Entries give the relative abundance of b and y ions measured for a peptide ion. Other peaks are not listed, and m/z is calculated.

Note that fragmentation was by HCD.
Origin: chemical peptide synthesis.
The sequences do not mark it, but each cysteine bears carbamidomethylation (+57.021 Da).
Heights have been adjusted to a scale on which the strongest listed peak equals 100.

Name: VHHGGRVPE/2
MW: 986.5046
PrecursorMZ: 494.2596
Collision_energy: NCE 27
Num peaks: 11
237.135 61 b2
245.113 7 y2
372.207 1 b7²⁺
374.194 15 b3
376.196 62 y7²⁺
420.733 1 b8²⁺
444.725 39 y8²⁺
557.304 3 y5
614.326 37 y6
743.406 4 b7
751.385 100 y7

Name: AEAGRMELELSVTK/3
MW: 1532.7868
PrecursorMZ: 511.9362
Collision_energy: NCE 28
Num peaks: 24
147.113 3 y1
201.087 17 b2
248.160 5 y2
272.124 1 b3
308.647 1 b6²⁺
347.229 1 y3
373.169 1 b7²⁺
395.239 1 y7²⁺
429.711 1 b8²⁺
434.261 4 y4
485.247 1 b5
547.345 5 y5
603.332 1 y10²⁺
616.287 1 b6
631.842 13 y11²⁺
667.361 100 y12²⁺
676.388 5 y6
731.882 16 y13²⁺
745.330 2 b7
789.472 2 y7
858.414 1 b8
918.514 1 y8
987.456 2 b9
1049.555 1 y9

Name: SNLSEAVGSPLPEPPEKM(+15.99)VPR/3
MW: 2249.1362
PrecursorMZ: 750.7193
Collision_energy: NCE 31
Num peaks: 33
175.119 5 y1
186.124 1 y3²⁺
202.082 100 b2
272.172 8 y2
315.166 29 b3
371.240 2 y3
402.198 9 b4
436.737 5 y7²⁺
485.263 89 y8²⁺
518.276 2 y4
531.241 7 b5
598.311 64 y10²⁺
602.278 11 b6
646.370 3 y5
654.853 5 y11²⁺
701.346 5 b7
703.379 38 y12²⁺
746.895 18 y13²⁺
775.406 52 y14²⁺
775.413 52 y6
824.940 24 y15²⁺
845.400 3 b9
860.459 26 y16²⁺
872.466 8 y7
924.980 12 y17²⁺
968.496 23 y18²⁺
969.519 55 y8
1025.038 4 y19²⁺
1098.561 3 y9
1195.614 47 y10
1308.698 3 y11
1405.751 7 y12
1549.804 2 y14

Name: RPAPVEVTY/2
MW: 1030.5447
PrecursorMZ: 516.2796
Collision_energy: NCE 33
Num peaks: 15
182.081 36 y1
211.629 2 b4²⁺
254.161 3 b2
261.163 1 b5²⁺
283.129 38 y2
325.198 5 b3
325.685 3 b6²⁺
375.219 1 b7²⁺
382.197 1 y3
422.251 1 b4
425.743 9 b8²⁺
521.319 16 b5
650.362 100 b6
749.430 48 b7
850.478 22 b8

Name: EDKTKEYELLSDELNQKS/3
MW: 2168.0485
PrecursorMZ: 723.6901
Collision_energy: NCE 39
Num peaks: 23
106.050 5 y1
234.145 100 y2
245.077 82 b2
295.169 2 y5²⁺
362.203 29 y3
373.172 24 b3
417.204 22 y7²⁺
447.714 5 b7²⁺
474.219 31 b4
476.246 74 y4
568.777 6 b9²⁺
589.330 28 y5
602.314 19 b5
718.373 28 y6
726.349 4 b12²⁺
731.357 16 b6
833.400 22 y7
848.425 5 y14²⁺
894.420 15 b7
920.432 52 y8
1023.463 20 b8
1033.516 15 y9
1136.547 15 b9

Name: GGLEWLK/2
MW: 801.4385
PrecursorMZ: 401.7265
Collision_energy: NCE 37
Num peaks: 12
115.050 27 b2
147.113 99 y1
228.134 11 b3
260.197 100 y2
288.163 2 y4²⁺
344.705 1 y5²⁺
357.177 2 b4
446.276 38 y3
543.256 1 b5
575.319 48 y4
688.403 4 y5
745.424 1 y6

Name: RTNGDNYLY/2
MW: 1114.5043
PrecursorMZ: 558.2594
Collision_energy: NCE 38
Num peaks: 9
182.081 57 y1
295.165 5 y2
372.199 3 b3
411.180 7 b7²⁺
429.220 6 b4
544.247 41 b5
658.290 100 b6
821.354 59 b7
934.438 6 b8

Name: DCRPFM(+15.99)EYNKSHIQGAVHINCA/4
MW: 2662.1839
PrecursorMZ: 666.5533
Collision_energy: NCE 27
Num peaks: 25
250.086 100 y2
364.129 53 y3
412.165 37 b6²⁺
432.166 21 b3
477.213 11 y4
527.891 18 b12³⁺
541.774 14 y10²⁺
565.585 21 b13³⁺
571.283 19 y15³⁺
608.271 45 b14³⁺
614.297 14 y16³⁺
663.309 41 y17³⁺
676.287 30 b5
729.667 99 b18³⁺
767.362 37 b19³⁺
774.889 24 y14²⁺
791.332 80 b12²⁺
805.376 62 b20³⁺
841.398 69 y8
847.874 37 b13²⁺
856.420 20 y15²⁺
920.942 21 y16²⁺
969.457 24 y9
994.459 15 y17²⁺
1025.467 42 b17²⁺